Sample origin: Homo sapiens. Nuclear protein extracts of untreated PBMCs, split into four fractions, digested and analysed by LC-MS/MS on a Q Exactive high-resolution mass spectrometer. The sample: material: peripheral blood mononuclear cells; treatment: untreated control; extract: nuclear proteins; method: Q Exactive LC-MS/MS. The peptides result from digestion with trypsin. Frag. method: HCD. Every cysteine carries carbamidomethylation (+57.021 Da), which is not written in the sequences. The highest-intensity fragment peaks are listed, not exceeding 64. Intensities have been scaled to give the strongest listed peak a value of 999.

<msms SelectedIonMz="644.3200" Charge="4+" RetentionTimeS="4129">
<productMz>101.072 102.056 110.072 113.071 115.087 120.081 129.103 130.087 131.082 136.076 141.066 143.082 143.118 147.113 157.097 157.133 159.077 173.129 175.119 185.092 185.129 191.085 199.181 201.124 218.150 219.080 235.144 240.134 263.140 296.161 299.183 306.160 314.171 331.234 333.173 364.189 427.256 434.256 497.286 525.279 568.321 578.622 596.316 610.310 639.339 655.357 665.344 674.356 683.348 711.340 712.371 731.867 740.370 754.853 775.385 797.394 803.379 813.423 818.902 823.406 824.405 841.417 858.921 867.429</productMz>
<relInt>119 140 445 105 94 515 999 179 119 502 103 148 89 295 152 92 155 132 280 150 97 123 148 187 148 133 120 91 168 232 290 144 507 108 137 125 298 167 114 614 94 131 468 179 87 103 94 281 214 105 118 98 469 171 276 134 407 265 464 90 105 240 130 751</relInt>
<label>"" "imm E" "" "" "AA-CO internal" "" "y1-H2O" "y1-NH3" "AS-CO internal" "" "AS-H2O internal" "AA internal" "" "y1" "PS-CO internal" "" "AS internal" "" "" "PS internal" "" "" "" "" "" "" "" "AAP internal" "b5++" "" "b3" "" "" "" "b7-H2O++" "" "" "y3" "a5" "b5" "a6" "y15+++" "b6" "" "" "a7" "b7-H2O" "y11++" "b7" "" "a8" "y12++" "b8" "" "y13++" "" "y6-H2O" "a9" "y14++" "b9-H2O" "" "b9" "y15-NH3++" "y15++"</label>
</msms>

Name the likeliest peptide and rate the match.
RAAPEASGTPSSDAVSRLEEEMRK
Match confidence: 99%
Not ruled out: none found